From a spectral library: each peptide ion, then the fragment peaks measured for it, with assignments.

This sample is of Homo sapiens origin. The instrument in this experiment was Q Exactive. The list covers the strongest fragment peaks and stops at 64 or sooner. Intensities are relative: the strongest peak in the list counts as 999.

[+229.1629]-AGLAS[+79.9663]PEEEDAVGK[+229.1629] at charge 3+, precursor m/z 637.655
102.06(138) <imm E>; 102.06(15); 110.07(16); 119.88(10); 141.07(13); 143.12(20) <internal-GL-CO>
159.08(14) <internal-DA-CO>; 167.08(53); 171.11(12) <internal-GL>; 173.15(11); 175.12(16); 176.16(13)
187.07(17) <internal-DA>; 195.08(17); 199.11(46) <internal-PE-CO>; 206.25(311); 210.12(68); 213.09(11)
227.07(31) <internal-ED-H2O>; 227.10(79) <internal-PE>; 230.17(171) <tag ion>; 231.10(14) <internal-EE-CO>; 238.12(15); 241.08(84) <internal-EE-H2O>
245.08(44) <internal-ED>; 248.18(17); 252.10(39); 259.09(21) <internal-EE>; 272.17(18); 298.10(12)
301.21(13) <b1>; 302.47(23); 338.10(12); 340.72(74); 354.72(40); 356.11(61) <internal-EED-H2O>
356.14(43) <internal-PEE>; 358.23(50) <b2>; 374.12(12) <internal-EED>; 376.28(148) <y1>; 419.24(18); 432.29(41)
433.30(999) <y2>; 443.32(55) <a3>; 445.30(19); 471.31(211) <b3>; 473.33(18); 475.76(11)
532.37(272) <y3>; 542.35(88) <b4>; 600.21(17) <internal-PEEED>; 603.40(88) <y4>; 611.37(195) <b5-H3PO4>; 718.43(35) <y5>
837.47(90) <b7-H3PO4>; 845.46(12); 860.96(11); 935.44(17) <b7>; 966.51(11) <b8-H3PO4>; 1064.47(11)
1703.77(10)
Certainty: confident

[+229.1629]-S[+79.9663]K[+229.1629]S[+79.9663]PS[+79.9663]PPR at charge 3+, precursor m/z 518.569
102.06(39); 110.07(136); 112.09(188) <imm R-NH3>; 113.07(38); 115.09(40); 116.81(32)
120.08(33); 136.08(184); 140.08(44); 149.05(177); 151.41(27); 155.13(43)
157.11(26) <y1-H2O>; 157.13(28); 158.09(99) <y1-NH3>; 167.06(30); 167.08(38); 173.15(190)
175.12(669) <y1>; 175.16(160); 176.16(272); 186.15(27); 188.16(49); 191.18(27)
195.08(32); 212.14(54); 230.17(999) <tag ion>; 230.51(27); 247.20(54); 247.49(28)
248.18(492); 250.12(26); 255.15(133) <y2-NH3>; 270.39(28); 272.17(174) <y2>; 281.05(280)
299.06(435); 299.19(33); 300.06(30); 302.47(127); 309.19(40); 344.21(120)
344.98(47); 351.21(92) <y3-H2O>; 352.20(47) <y3-NH3>; 355.79(29); 363.24(36); 369.22(603) <y3>
372.25(38); 376.28(260); 386.26(32); 412.23(33) <b3-H3PO4++>; 415.04(32); 433.30(59)
457.30(33); 473.33(36); 521.64(29); 535.30(475) <y5-H3PO4>; 592.35(41); 696.34(39)
710.22(32); 717.02(28); 727.39(37); 1290.12(29)
Certainty: confident

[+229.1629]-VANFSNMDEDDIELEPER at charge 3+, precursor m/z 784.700
101.07(79); 102.06(186) <imm E>; 104.05(229) <imm M>; 110.07(283); 115.09(69); 120.08(741) <imm F>
136.08(204); 138.06(82); 141.10(69); 155.08(69); 158.09(61) <y1-NH3>; 159.09(57)
167.08(77); 169.10(77); 173.15(66); 175.12(691) <y1>; 176.16(58); 181.06(61)
183.15(60); 185.06(77); 188.16(61); 197.13(93); 199.07(74); 199.11(87) <internal-EP-CO>
201.12(135); 202.08(67) <internal-SN>; 212.10(64); 215.14(78) <internal-IE-CO>; 217.08(111) <internal-DE-CO>; 226.12(83)
227.07(58) <internal-DE-H2O>; 227.10(143) <internal-EP>; 230.17(899) <tag ion>; 241.08(59); 243.13(109) <internal-IE>; 245.08(206) <internal-DE>
247.07(63) <internal-MD>; 248.18(276); 301.24(121) <a1>; 315.26(68); 329.24(217) <b1>; 342.09(74) <internal-DED-H2O>
343.25(115); 360.10(80) <internal-DED>; 376.28(567); 384.19(155) <y3-NH3>; 400.28(196) <b2>; 401.21(999) <y3>
473.33(378); 475.34(63); 490.32(65); 512.25(63) <y4-H2O>; 514.32(483) <b3>; 530.26(229) <y4>
633.39(99) <a4>; 641.42(67); 643.34(203) <y5>; 661.39(260) <b4>; 663.33(57); 730.41(55) <b5-H2O>
748.42(145) <b5>; 772.38(258) <y6>; 862.46(197) <b6>; 885.47(89) <y7>
Certainty: confident

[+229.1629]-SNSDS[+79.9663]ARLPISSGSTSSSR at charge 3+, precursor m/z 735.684
101.07(40); 102.06(79); 110.07(203); 112.09(150) <imm R-NH3>; 113.07(43); 115.09(103)
116.07(62); 143.12(47); 148.06(86); 157.11(48) <y1-H2O>; 158.09(130) <y1-NH3>; 158.14(40)
167.08(42); 171.11(57); 173.15(117); 175.12(344) <y1>; 175.16(87); 176.16(145)
183.15(150); 186.15(56); 188.16(51); 206.34(327); 206.35(77); 206.36(78)
206.36(57); 211.12(42); 211.14(47); 226.12(45); 227.10(61); 229.17(45)
230.17(999) <tag ion>; 245.12(59) <y2-NH3>; 247.20(70); 248.18(579); 262.15(40) <y2>; 273.21(71)
289.21(45) <a1>; 298.14(46); 299.19(41); 301.21(58); 301.24(40); 302.47(46)
317.20(85) <b1>; 376.28(413); 431.25(52) <b2>; 465.24(180) <b7-H3PO4++>; 473.33(60); 487.27(158)
584.32(41); 623.34(82); 633.30(181) <b4>; 681.32(41) <y7>; 685.95(65); 702.32(106) <b5-H3PO4>
703.02(234) <p-H3PO4+++>; 737.88(42) <y15-H3PO4++>; 738.39(51) <y15-H3PO4++ 13C>; 768.35(55) <y8>; 773.37(41) <b6-H3PO4>; 855.38(160) <y9>
912.44(69); 1025.52(41); 1065.52(213) <y11>; 1178.60(102) <y12>
Certainty: confident

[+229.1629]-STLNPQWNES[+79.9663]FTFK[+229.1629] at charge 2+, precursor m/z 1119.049
109.03(70); 110.07(73); 120.08(53) <imm F>; 133.06(83); 136.08(52); 138.06(604)
144.07(65); 159.04(48); 159.09(53) <imm W>; 168.07(177); 169.13(40); 172.07(50)
173.15(63); 175.16(42); 176.16(83); 186.08(86); 186.15(54); 188.16(71)
204.09(261); 212.07(50); 226.12(89); 230.08(98); 230.17(999) <tag ion>; 248.18(100)
273.08(141); 273.21(57); 289.21(64) <a1>; 301.21(91); 302.49(71); 311.17(76)
313.24(43); 317.20(140) <b1>; 358.17(46); 376.28(409) <y1>; 386.17(88); 388.24(73)
390.26(62) <a2>; 400.24(63) <b2-H2O>; 409.17(60); 418.25(253) <b2>; 434.17(48); 451.19(41)
452.18(61); 469.20(233); 473.33(63); 487.31(109); 503.34(108) <a3>; 504.33(270)
513.33(54) <b3-H2O>; 523.34(110) <y2>; 531.33(231) <b3>; 576.32(72); 582.29(57); 617.38(122) <a4>
619.36(65); 624.39(64) <y3>; 645.38(440) <b4>; 663.35(80); 771.46(51) <y4>; 840.48(66) <y5-H3PO4>
870.49(81) <b6>; 969.53(57) <y6-H3PO4>; 1269.66(77) <y8-H3PO4>; 1494.77(84) <y10-H3PO4>
Certainty: fairly confident

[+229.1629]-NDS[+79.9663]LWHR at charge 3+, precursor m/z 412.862
110.07(365) <imm H>; 110.10(163); 112.09(80) <imm R-NH3>; 114.10(23); 115.09(41); 116.07(73)
132.08(100); 136.08(21); 138.09(55); 140.08(38); 141.10(21); 155.08(22)
155.09(37); 155.12(84); 156.08(81); 156.59(37) <y2++>; 157.11(67) <y1-H2O>; 158.09(88) <y1-NH3>
159.09(999) <imm W>; 167.08(33); 170.06(83); 173.13(50); 173.15(28); 175.12(772) <y1>
176.16(36); 187.09(56); 195.09(20); 203.10(19); 211.09(28); 230.17(232) <tag ion>
234.12(32); 241.12(41) <y3-NH3++>; 247.20(44); 248.18(59); 252.15(34); 270.15(20)
277.14(43); 278.13(31); 284.18(35); 288.20(35); 293.18(75); 294.17(100) <y2-H2O>
295.15(46) <y2-NH3>; 307.12(20); 307.18(99); 312.18(515) <y2>; 316.22(50) <a1>; 324.15(73) <internal-WH>
344.21(209) <b1>; 361.24(41); 376.28(91); 387.26(24); 426.25(38); 441.23(30) <b2-H2O>
459.24(215) <b2>; 473.33(24); 476.27(22); 481.23(30) <y3-NH3>; 498.26(290) <y3>; 526.32(75)
528.26(157) <b3-H3PO4>; 565.35(19); 613.35(221); 641.35(169) <b4-H3PO4>
Certainty: confident